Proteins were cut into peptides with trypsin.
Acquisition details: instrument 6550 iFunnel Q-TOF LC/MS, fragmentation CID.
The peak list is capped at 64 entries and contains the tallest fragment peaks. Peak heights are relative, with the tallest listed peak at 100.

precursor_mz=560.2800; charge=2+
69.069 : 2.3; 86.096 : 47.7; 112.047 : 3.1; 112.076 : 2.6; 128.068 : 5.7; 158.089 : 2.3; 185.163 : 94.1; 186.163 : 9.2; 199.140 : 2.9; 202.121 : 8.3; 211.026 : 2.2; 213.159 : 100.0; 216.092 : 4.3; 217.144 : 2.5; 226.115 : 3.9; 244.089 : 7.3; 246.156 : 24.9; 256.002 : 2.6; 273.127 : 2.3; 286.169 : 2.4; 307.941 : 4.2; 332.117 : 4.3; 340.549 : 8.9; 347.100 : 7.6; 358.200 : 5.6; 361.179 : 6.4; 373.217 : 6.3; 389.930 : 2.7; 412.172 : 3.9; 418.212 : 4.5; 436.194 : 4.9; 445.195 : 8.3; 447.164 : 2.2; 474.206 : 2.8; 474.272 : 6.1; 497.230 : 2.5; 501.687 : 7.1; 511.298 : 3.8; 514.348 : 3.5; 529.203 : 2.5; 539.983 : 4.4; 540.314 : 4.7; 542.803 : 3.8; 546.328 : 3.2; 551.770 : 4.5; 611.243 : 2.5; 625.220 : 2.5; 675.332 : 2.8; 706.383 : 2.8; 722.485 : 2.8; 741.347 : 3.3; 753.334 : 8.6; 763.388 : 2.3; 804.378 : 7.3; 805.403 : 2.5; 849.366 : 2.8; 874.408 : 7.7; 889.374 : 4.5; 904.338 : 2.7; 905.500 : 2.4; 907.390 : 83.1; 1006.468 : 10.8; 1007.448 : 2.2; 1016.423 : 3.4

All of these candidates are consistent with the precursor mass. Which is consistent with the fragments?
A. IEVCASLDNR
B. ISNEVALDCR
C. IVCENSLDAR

C

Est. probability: 99%
Assigned peaks: {"246.156": "y2", "361.179": "y3", "474.272": "y4", "675.332": "y6", "804.378": "y7", "907.390": "y8", "1006.468": "y9", "213.159": "b2", "874.408": "b8", "889.374": "y8-H2O", "445.195": "y8-H2O++", "741.347": "b7-H2O", "185.163": "a2", "551.770": "p-NH3++", "347.100": "int. CEN", "86.096": "imm. L/I"}